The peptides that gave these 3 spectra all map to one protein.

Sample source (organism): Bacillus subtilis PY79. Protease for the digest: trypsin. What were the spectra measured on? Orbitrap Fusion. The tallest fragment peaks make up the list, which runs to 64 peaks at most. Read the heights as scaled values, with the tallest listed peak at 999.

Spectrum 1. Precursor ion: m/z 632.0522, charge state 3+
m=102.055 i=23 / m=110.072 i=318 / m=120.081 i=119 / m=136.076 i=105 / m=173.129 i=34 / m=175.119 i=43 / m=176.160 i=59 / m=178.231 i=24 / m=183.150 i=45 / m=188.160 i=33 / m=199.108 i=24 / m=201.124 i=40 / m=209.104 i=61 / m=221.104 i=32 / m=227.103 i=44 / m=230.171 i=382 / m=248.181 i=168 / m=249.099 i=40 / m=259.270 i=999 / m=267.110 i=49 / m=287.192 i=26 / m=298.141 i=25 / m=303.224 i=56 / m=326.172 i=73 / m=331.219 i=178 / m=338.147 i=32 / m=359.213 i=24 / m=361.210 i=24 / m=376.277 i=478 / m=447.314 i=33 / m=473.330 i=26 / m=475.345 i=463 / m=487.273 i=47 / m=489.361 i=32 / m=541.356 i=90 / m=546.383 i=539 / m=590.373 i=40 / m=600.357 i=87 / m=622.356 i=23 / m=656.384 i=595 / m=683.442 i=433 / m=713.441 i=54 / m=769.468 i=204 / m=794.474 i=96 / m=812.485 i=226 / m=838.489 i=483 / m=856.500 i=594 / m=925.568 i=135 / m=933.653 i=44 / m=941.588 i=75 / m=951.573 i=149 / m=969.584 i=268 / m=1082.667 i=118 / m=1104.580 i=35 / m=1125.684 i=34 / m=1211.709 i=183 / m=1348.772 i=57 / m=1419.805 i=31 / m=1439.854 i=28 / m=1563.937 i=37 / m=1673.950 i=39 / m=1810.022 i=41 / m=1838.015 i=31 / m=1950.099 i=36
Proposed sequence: (tmt)-TPLDISIIEHAVK(tmt), very strong, 99%
Ion assignments: {"b4": 656.384, "b6": 856.500, "y3": 546.383, "b6-H2O": 838.489, "y1": 376.277, "y2": 475.345, "y4": 683.442, "intact tag": 230.171, "imm H": 110.072, "b7": 969.584, "y5": 812.485, "b5": 769.468, "b9": 1211.709, "b1": 331.219, "b7-H2O": 951.573, "y6": 925.568, "b8": 1082.667, "y5-H2O": 794.474, "b3": 541.356, "a7": 941.588, "int PLD": 326.172, "int HA": 209.104, "b10": 1348.772, "a1": 303.224, "int EH": 267.110, "int IS": 201.124, "int EH-H2O": 249.099, "y12": 1563.937, "int IS-CO": 173.129, "y8": 1125.684, "int EHA": 338.147, "b11": 1419.805, "imm E": 102.055}

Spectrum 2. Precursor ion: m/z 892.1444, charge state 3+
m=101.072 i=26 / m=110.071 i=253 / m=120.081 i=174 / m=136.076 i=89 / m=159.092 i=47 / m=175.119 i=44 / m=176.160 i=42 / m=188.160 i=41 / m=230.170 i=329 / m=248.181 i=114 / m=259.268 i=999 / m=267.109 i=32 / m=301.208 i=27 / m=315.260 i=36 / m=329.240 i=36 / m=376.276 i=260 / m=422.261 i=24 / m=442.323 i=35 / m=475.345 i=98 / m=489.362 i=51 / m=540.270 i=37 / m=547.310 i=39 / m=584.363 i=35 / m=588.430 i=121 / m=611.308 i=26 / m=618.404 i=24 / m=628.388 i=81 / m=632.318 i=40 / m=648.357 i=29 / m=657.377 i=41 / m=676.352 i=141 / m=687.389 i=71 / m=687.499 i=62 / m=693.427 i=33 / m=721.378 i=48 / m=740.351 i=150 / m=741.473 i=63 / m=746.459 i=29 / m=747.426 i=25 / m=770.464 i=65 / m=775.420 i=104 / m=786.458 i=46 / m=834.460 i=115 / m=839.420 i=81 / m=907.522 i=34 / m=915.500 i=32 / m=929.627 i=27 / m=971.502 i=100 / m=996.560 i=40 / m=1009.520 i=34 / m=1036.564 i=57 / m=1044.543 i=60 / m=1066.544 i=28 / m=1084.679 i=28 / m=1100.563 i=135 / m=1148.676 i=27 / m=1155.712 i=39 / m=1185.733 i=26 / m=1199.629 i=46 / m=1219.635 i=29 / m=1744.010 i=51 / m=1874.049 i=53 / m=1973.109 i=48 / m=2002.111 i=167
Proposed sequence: (tmt)-AM(ox)TTALHEYLFEYIQEIK(tmt), very strong, 99%
Ion assignments: {"intact tag": 230.170, "y1": 376.276, "imm H": 110.071, "imm F": 120.081, "b8": 1100.563, "b6": 834.460, "imm Y": 136.076, "b6-CH4SO": 770.464, "b8-CH4SO": 1036.564, "y2": 489.362, "b5": 721.378, "b9-CH4SO": 1199.629, "b5-CH4SO": 657.377, "b9 2+": 632.318, "b7-CH4SO": 907.522, "y4": 746.459, "b1": 301.208, "imm Q": 101.072, "y3": 618.404}

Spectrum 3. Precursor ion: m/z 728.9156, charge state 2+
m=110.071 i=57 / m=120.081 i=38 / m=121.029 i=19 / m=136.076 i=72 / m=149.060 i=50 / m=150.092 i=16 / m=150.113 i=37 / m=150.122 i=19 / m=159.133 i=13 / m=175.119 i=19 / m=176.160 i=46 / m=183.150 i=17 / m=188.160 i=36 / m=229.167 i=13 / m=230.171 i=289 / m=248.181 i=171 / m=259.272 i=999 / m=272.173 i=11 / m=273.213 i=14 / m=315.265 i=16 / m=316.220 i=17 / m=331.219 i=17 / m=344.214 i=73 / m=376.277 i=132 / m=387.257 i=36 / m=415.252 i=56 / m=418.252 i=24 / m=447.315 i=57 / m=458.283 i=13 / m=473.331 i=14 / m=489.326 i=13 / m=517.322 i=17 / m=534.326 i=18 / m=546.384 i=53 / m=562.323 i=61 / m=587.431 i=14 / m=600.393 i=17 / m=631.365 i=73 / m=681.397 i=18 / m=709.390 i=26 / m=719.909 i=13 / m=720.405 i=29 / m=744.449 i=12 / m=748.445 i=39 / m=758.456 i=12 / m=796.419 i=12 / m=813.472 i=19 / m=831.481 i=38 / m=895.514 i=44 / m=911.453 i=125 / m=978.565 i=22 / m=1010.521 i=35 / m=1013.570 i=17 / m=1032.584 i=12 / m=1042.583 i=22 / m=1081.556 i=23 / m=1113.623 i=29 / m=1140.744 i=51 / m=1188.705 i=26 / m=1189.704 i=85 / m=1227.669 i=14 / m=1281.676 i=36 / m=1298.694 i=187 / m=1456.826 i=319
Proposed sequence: (tmt)-NAFFSDVAK(tmt), very strong, 99%
Ion assignments: {"p": 1456.826, "intact tag": 230.171, "y1": 376.277, "b6": 911.453, "b1": 344.214, "b3": 562.323, "y2": 447.315, "b2": 415.252, "y3": 546.384, "y6": 895.514, "y5": 748.445, "imm F": 120.081, "a2": 387.257, "b7": 1010.521, "y8": 1113.623, "p-NH3 2+": 720.405, "b4": 709.390, "b8": 1081.556, "y7": 1042.583, "a4": 681.397, "a3": 534.326, "a1": 316.220, "p-H2O 2+": 719.909, "b5": 796.419}
Probably mixed in: (tmt)-TSVNLSYPIGEYK(tmt)PR (3+, m/z 728.08): y1 175.119, y2 272.173, b2 418.252, b3 517.322, b4 631.365, b5 744.449, b6 831.481, y6 978.565, y8 1188.705

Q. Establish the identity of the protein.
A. Dynamin-like protein A (dynA, P54159).

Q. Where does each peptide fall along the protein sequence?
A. NAFFSDVAK (379-387), TPLDISIIEHAVK (424-436), AMTTALHEYLFEYIQEIK (1011-1028).

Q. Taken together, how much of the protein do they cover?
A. Residues covered: 40; residues in the protein: 1193; coverage: 3%.